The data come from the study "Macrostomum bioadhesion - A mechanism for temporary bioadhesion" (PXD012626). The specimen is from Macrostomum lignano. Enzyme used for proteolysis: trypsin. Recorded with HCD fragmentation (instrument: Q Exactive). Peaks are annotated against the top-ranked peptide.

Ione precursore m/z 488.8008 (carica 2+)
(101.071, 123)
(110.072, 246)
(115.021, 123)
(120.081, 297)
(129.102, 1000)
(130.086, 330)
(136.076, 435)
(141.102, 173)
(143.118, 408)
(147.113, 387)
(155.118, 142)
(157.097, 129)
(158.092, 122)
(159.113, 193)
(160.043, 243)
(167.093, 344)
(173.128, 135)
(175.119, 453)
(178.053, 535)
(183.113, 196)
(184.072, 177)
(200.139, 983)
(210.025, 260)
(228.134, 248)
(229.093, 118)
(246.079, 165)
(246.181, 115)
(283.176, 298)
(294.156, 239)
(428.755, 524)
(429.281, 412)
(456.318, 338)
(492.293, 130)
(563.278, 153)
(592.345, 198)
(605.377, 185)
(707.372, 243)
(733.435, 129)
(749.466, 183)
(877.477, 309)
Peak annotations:
imm H 110.072
y1-18 129.102
y1-17 130.086
y1 147.113
a2 200.139
b2 228.134
y2 246.181
y4 456.318
y6 749.466
Putative IDs:
- NIVH(cam)PLVK (0.70)
- something else (0.30)
Precursor neutral mass: 975.587 Da